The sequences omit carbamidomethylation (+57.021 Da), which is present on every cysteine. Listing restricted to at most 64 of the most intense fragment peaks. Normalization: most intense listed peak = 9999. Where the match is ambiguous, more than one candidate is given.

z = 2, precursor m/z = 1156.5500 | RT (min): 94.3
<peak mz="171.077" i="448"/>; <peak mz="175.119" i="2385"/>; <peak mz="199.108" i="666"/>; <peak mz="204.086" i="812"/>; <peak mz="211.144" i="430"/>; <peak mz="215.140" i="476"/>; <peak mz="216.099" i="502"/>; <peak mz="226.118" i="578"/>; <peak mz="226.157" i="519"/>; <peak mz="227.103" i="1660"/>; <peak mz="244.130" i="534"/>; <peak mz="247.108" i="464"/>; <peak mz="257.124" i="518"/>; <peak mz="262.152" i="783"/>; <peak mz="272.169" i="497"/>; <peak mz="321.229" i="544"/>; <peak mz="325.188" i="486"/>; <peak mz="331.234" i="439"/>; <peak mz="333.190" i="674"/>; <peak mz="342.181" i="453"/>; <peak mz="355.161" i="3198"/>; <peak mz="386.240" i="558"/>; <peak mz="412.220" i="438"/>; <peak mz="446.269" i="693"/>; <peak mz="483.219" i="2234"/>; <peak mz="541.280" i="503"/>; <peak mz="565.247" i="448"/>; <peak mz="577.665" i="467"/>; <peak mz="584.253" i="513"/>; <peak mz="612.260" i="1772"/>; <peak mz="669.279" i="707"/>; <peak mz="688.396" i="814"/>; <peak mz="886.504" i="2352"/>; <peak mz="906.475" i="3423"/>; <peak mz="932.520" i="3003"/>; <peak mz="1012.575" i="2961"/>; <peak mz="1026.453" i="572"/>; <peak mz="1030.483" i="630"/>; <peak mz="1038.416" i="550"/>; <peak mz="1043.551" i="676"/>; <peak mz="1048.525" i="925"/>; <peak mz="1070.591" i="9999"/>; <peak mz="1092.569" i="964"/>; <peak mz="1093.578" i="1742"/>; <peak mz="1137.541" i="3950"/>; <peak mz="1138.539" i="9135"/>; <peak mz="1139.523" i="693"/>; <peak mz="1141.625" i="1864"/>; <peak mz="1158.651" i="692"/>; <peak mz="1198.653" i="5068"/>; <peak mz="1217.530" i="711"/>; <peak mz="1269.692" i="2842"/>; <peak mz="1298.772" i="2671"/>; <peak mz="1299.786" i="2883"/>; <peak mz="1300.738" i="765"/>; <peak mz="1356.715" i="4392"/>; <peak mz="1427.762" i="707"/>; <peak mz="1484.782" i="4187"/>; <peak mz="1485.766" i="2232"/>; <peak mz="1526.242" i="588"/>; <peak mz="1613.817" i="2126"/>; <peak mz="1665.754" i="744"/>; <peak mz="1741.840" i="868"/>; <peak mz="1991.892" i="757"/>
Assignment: SEPEQQEGASAGAPSPTLELASR (prob. 99%)
Molecular formula: C95H154N28O39 | Monoisotopic mass: 2311.0928 Da | Mass error: -3.2 ppm | Share of listed intensity explained: 45% | Organism: Homo sapiens | Stretches of unproven order: S1-E2, P3-Q6, P14-S15, P16-T17, L18-E19
Annotated peaks:
<peak mz="171.077" i="448"/> n/a; <peak mz="175.119" i="2385"/> y1; <peak mz="199.108" i="666"/> n/a; <peak mz="204.086" i="812"/> n/a; <peak mz="211.144" i="430"/> n/a; <peak mz="215.140" i="476"/> n/a; <peak mz="216.099" i="502"/> internal GAS; <peak mz="226.118" i="578"/> internal GAP; <peak mz="226.157" i="519"/> n/a; <peak mz="227.103" i="1660"/> n/a; <peak mz="244.130" i="534"/> n/a; <peak mz="247.108" i="464"/> n/a; <peak mz="257.124" i="518"/> n/a; <peak mz="262.152" i="783"/> y2; <peak mz="272.169" i="497"/> n/a; <peak mz="321.229" i="544"/> n/a; <peak mz="325.188" i="486"/> n/a; <peak mz="331.234" i="439"/> n/a; <peak mz="333.190" i="674"/> y3; <peak mz="342.181" i="453"/> n/a; <peak mz="355.161" i="3198"/> internal PEQ; <peak mz="386.240" i="558"/> n/a; <peak mz="412.220" i="438"/> n/a; <peak mz="446.269" i="693"/> y4; <peak mz="483.219" i="2234"/> internal PEQQ; <peak mz="541.280" i="503"/> n/a; <peak mz="565.247" i="448"/> n/a; <peak mz="577.665" i="467"/> n/a; <peak mz="584.253" i="513"/> n/a; <peak mz="612.260" i="1772"/> n/a; <peak mz="669.279" i="707"/> n/a; <peak mz="688.396" i="814"/> y6; <peak mz="886.504" i="2352"/> y8; <peak mz="906.475" i="3423"/> n/a; <peak mz="932.520" i="3003"/> n/a; <peak mz="1012.575" i="2961"/> n/a; <peak mz="1026.453" i="572"/> n/a; <peak mz="1030.483" i="630"/> n/a; <peak mz="1038.416" i="550"/> n/a; <peak mz="1043.551" i="676"/> n/a; <peak mz="1048.525" i="925"/> y21++; <peak mz="1070.591" i="9999"/> y10; <peak mz="1092.569" i="964"/> n/a; <peak mz="1093.578" i="1742"/> n/a; <peak mz="1137.541" i="3950"/> n/a; <peak mz="1138.539" i="9135"/> n/a; <peak mz="1139.523" i="693"/> n/a; <peak mz="1141.625" i="1864"/> y11; <peak mz="1158.651" i="692"/> n/a; <peak mz="1198.653" i="5068"/> y12; <peak mz="1217.530" i="711"/> n/a; <peak mz="1269.692" i="2842"/> y13; <peak mz="1298.772" i="2671"/> n/a; <peak mz="1299.786" i="2883"/> n/a; <peak mz="1300.738" i="765"/> n/a; <peak mz="1356.715" i="4392"/> y14; <peak mz="1427.762" i="707"/> y15; <peak mz="1484.782" i="4187"/> y16; <peak mz="1485.766" i="2232"/> n/a; <peak mz="1526.242" i="588"/> n/a; <peak mz="1613.817" i="2126"/> y17; <peak mz="1665.754" i="744"/> n/a; <peak mz="1741.840" i="868"/> n/a; <peak mz="1991.892" i="757"/> n/a

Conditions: Material from Homo sapiens was analysed. MS2 fragmentation method: HCD.